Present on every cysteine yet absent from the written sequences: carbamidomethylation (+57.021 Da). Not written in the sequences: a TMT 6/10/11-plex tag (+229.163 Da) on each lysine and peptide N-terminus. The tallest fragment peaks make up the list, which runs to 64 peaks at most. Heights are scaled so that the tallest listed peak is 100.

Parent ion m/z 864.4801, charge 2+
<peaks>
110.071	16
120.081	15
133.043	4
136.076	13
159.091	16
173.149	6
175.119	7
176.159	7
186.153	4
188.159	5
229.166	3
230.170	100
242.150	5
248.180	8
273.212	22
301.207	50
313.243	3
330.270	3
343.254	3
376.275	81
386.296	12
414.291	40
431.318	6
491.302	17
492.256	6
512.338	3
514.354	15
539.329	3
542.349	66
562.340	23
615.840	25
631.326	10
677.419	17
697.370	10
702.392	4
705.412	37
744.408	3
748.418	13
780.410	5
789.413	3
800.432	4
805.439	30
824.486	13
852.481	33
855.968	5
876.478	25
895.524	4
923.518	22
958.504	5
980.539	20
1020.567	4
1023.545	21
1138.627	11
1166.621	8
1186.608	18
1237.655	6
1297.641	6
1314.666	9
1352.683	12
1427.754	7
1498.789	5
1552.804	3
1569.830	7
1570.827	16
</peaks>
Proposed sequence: ALQYFAGWADK
Probability correct: 99%
Modified residues: only the fixed ones; Formula: C77[13C]8H124N16[15N]2O20; Precursor error: +0.5 ppm; Bonds covered: 10 of 10; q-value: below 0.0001; Taxon: Mus musculus; Stretches of unproven order: none
Peak identities:
y1: 376.275
y2: 491.302
y3: 562.340
y4: 748.418
y5: 805.439
y6: 876.478
y7: 1023.545
y8: 1186.608
y9: 1314.666
y10: 1427.754
b1: 301.207
b2: 414.291
b3: 542.349
b4: 705.412
b5: 852.481
b6: 923.518
b7: 980.539
b8: 1166.621
b9: 1237.655
b10: 1352.683
y9-NH3: 1297.641
a1: 273.212
a2: 386.296
a3: 514.354
a4: 677.419
a5: 824.486
a6: 895.524
a8: 1138.627
p-NH3^2+: 855.968
internal LQ: 242.150
Imm-F: 120.081
Imm-Y: 136.076
Imm-W: 159.091
intact tag: 230.170
Apparently also in the isolation window: SGDAAIVDMVPGKPMCVESFSDYPPLGR (4+), giving y1 175.119, y5 539.329, b5 631.326, y6 702.392, b6 744.408, b8 958.504

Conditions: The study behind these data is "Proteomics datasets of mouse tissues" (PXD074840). The sample derives from Mus musculus. Tissue lysis in RIPA, acetone precipitation, trypsin digestion, TMT11plex labelling, ZIC-HILIC glycopeptide enrichment; Vanquish Neo nanoLC, Orbitrap Exploris 240, DDA stepped HCD. Experimental condition: strain: C57BL/6N; sex: male and female mixed in TMT set. Digest: trypsin. Fragmentation: HCD; instrument: Orbitrap Exploris 240.